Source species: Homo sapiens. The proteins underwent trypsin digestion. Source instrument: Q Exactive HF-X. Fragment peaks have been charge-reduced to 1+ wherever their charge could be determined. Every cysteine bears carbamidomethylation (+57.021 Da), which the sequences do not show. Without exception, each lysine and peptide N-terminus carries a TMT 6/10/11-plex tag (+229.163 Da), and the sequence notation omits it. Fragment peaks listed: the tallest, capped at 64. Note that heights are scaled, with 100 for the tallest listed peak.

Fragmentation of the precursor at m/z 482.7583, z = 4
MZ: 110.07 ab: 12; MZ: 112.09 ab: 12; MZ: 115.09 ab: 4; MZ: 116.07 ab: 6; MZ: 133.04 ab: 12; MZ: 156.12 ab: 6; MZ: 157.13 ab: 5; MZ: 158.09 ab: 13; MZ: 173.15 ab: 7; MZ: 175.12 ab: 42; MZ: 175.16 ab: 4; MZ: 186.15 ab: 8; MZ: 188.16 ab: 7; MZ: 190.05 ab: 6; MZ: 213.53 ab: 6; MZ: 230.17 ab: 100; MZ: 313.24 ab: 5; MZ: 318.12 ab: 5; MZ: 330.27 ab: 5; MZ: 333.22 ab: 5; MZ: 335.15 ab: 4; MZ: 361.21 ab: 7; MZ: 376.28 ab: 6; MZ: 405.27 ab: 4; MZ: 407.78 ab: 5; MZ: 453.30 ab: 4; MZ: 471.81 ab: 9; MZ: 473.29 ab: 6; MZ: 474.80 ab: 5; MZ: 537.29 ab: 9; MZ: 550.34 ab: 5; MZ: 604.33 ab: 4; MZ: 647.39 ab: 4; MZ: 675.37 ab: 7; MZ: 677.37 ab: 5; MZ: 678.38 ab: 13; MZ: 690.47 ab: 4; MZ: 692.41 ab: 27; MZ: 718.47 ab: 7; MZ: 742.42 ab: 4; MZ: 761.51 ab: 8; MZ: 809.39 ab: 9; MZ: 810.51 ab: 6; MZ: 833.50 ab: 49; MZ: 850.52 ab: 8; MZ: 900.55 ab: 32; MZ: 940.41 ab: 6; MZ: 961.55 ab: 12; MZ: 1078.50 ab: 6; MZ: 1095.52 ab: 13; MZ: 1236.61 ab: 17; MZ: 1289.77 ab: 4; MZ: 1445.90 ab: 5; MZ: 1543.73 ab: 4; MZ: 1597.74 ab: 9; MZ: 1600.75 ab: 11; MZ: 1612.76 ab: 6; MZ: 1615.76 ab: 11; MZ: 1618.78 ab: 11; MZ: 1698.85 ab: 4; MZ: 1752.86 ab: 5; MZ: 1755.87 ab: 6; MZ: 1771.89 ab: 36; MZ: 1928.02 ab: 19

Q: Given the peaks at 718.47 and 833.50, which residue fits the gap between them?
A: The peaks are 115.03 apart, matching aspartate (D) with residue mass 115.03.

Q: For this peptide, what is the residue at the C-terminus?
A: The residue is arginine (R).

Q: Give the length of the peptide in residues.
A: It contains 9 residues.

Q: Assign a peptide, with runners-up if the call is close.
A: MKDQCDKCR [99%]

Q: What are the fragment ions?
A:
- y1, 175.12
- y2, 335.15
- y3, 692.41
- y6, 1095.52
- b1, 361.21
- b2, 718.47
- b3, 833.50
- b4, 961.55
- b6, 1236.61
- y1-NH3, 158.09
- y2-NH3, 318.12
- y6-NH3, 1078.50
- a1, 333.22
- a2, 690.47
- precursor, 1928.02
- imm R-NH3, 112.09
- imm C(cam), 133.04
- whole tag, 230.17